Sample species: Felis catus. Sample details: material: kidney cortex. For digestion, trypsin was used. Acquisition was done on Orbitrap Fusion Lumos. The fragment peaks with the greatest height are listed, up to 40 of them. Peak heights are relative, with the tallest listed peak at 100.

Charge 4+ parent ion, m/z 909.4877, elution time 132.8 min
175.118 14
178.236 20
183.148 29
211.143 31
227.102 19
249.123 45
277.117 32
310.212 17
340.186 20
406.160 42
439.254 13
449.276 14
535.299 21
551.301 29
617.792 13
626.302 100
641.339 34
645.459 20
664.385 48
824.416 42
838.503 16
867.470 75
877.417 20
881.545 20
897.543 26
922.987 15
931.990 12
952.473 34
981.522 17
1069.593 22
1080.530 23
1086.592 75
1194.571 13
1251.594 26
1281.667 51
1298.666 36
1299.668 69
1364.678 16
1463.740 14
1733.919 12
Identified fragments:
175.12,y1 +R
645.46,y3 +LK(tmt)
897.54,y5 +HD
449.28,y5(2+)
1069.59,y7 +GD
535.30,y7(2+)
1281.67,y9 +PD
641.34,y9(2+)
1733.92,y13
867.47,y13(2+)
931.99,y14(2+) +E
981.52,y15(2+) +V
1086.59,y17(2+) +PI
551.30,b3 +(tmt)-YAS
664.39,b4 +I
824.42,b5 +C(cam)
952.47,b6 +Q
1080.53,b7 +Q
1194.57,b8 +N
1251.59,b9 +G
1364.68,b10 +I
1463.74,b11 +V
922.99,y14-H2O(2+)
183.15,internal PI-CO
211.14,internal PI
227.10,internal EP
310.21,internal IVP
340.19,internal PEI
439.25,internal PIVE
Matches:
- (tmt)-YASIC(cam)QQNGIVPIVEPEILPDGDHDLK(tmt)R [0.99]
PTMs: a TMT 6/10/11-plex tag on the N-terminus, carbamidomethylation on C5 and a TMT 6/10/11-plex tag on K27; Formula: C155[13C]8H262N40[15N]2O49S; Theoretical neutral mass: 3633.9231 Da; Precursor mass error: -0.4 ppm; Matched intensity: 65%; Backbone bonds with an ion: 17 of 27; From protein: Fructose-bisphosphate aldolase (ALDOA, A0ABI7ZTN8); Protein's organism: Felis catus; Measured neutral mass: 3633.922 Da; Residues the ladder does not order: Y1-S3, P12-I13, P16-L19, P20-D21, G22-D23, H24-D25, L26-K27